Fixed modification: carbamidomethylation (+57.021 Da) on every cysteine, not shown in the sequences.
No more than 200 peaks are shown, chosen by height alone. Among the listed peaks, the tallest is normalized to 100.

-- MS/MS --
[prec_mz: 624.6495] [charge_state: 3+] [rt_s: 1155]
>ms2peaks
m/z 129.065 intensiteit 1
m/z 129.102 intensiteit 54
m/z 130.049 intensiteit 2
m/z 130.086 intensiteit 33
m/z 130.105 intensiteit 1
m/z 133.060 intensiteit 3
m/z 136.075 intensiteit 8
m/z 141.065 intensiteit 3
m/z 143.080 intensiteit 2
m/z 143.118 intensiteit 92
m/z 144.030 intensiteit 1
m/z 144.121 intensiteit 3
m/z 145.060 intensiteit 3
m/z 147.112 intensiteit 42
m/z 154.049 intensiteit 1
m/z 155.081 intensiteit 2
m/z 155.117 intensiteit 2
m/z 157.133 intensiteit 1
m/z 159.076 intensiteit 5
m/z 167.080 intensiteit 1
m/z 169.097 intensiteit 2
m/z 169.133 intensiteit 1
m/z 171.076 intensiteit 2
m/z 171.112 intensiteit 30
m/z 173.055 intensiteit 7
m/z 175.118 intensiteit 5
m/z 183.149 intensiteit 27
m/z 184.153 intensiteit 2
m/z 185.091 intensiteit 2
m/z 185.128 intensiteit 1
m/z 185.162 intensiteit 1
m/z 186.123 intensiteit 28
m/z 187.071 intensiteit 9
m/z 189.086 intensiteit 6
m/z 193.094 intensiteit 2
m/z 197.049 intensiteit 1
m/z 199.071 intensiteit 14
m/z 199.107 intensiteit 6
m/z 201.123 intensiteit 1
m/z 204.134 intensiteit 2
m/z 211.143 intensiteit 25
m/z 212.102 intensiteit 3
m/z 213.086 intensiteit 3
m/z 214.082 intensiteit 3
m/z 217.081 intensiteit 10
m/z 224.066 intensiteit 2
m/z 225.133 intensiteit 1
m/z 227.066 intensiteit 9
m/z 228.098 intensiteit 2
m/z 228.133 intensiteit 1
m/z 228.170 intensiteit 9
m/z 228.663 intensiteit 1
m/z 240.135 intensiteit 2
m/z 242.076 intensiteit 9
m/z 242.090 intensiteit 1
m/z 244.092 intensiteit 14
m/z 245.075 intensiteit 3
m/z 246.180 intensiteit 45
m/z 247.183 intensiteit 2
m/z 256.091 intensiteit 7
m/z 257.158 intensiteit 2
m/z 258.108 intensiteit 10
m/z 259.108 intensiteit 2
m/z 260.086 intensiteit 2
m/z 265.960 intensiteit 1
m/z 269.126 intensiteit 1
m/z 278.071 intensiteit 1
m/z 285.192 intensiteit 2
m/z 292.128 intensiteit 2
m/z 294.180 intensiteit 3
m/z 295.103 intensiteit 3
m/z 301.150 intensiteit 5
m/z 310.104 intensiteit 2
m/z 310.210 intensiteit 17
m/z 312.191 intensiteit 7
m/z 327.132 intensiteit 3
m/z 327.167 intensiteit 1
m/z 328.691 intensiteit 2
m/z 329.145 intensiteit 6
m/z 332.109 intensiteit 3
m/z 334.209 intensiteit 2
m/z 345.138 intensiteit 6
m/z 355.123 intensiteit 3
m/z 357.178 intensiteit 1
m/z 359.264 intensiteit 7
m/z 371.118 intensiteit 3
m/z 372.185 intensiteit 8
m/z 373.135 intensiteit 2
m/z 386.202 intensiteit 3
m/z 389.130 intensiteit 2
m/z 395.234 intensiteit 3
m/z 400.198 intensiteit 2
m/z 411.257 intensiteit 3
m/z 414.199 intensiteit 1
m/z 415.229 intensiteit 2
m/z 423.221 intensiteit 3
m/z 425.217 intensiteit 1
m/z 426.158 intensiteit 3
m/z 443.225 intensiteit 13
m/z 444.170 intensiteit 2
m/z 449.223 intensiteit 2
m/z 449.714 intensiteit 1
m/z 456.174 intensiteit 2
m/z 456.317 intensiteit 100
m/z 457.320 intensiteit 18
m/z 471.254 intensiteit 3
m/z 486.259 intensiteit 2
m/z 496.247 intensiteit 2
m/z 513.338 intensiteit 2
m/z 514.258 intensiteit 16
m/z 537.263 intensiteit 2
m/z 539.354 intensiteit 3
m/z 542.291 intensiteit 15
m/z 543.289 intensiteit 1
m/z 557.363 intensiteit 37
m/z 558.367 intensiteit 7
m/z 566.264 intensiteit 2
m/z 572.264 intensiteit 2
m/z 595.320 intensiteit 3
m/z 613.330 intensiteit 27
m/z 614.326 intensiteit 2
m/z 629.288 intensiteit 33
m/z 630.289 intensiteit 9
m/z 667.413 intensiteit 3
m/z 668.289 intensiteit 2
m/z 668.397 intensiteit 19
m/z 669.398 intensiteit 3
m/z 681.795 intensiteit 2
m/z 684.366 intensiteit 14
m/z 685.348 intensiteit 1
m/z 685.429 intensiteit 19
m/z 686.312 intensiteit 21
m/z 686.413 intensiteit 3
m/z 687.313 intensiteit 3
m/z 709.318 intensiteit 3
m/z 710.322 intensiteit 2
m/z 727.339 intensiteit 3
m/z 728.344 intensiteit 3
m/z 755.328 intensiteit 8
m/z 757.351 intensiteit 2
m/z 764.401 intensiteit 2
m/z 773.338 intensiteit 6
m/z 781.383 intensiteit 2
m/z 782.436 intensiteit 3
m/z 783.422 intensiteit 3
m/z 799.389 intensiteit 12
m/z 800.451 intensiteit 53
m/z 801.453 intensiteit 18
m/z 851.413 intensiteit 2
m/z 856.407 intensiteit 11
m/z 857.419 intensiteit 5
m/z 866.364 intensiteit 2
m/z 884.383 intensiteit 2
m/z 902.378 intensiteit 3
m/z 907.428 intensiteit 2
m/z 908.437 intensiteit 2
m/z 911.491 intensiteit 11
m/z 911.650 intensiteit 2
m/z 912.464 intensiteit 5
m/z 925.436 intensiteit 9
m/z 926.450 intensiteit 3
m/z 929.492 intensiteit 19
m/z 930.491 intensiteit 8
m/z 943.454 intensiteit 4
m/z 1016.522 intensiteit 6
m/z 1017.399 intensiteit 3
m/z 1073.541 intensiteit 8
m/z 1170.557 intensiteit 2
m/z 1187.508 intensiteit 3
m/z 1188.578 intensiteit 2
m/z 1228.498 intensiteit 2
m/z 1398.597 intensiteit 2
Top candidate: AVGKGEAADGSEDQTPIVK 99%
PTMs: none | Calculated monoisotopic mass: 1870.9272 Da | Intensity explained: 78% | Cleavages seen: 15 of 18 | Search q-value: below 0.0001 | From protein: Uncharacterized protein (PTTT1_LOCUS40132, A0A8J9SDP1) | Position in protein: 69-87 | Organism: Phaeodactylum tricornutum | Residues whose order the peaks leave open: A1-V2, K4-E6
Assigned peaks: y1-H2O+ (129.102); y1-NH3+ (130.086); y1-H2O+ 13C (130.105); int AA (143.080); a2+ (143.118); a2+ 13C (144.121); int GS (145.060); y1+ (147.112); int GE-CO (159.076); b2+ (171.112); int DG (173.055); int PI-CO (183.149); int PI-CO 13C (184.153); int GK (186.123); int GE (187.071); int SE-CO (189.086); int SE-H2O (199.071); int TP (199.107); int PI (211.143); int SE (217.081); int ED-H2O (227.066); b3+ (228.133); y2-H2O+ (228.170); y4++ (228.663); int DGS-H2O (242.076); int DQ (244.092); int ED (245.075); y2+ (246.180); y2+ 13C (247.183); int GEA (258.108); int DGS (260.086); int VGK (285.192); int TPI-H2O (294.180); int PIV (310.210); int TPI (312.191); int DQT-H2O (327.132); int QTP (327.167); int GEAA (329.145); int SED (332.109); y6-H2O++ (334.209); int DQT (345.138); int EDQ-H2O (355.123); y3+ (359.264); int GKGE (372.185); int EDQ (373.135); int KGEA (386.202); int DGSE (389.130); b5-H2O+ (395.234); b9++ (400.198); int TPIV (411.257); y4+ (456.317); y4+ 13C (457.320); y5-H2O+ (539.354); b6+ (542.291); y5+ (557.363); y5+ 13C (558.367); b7-H2O+ (595.320); b7+ (613.330); y6-H2O+ (667.413); y6-NH3+ (668.397); y6-NH3+ 13C (669.398); b8+ (684.366); y6+ (685.429); b9-H2O+ (781.383); y7-H2O+ (782.436); y7-NH3+ (783.422); b9+ (799.389); y7+ (800.451); y7+ 13C (801.453); y17++ (851.413); b10+ (856.407); y8-H2O+ (911.491); y8-NH3+ (912.464); b11-H2O+ (925.436); y8+ (929.492); y8+ 13C (930.491); b11+ (943.454); y9+ (1016.522); y10+ (1073.541); y11-H2O+ (1170.557); b13+ (1187.508); y11+ (1188.578); b15-H2O+ (1398.597)

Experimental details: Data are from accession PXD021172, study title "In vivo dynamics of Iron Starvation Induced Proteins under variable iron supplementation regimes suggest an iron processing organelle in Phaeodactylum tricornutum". The sample under study is from Phaeodactylum tricornutum. Conditions of this sample: material: cells. The sample was digested using trypsin. Instrument | Q Exactive Plus.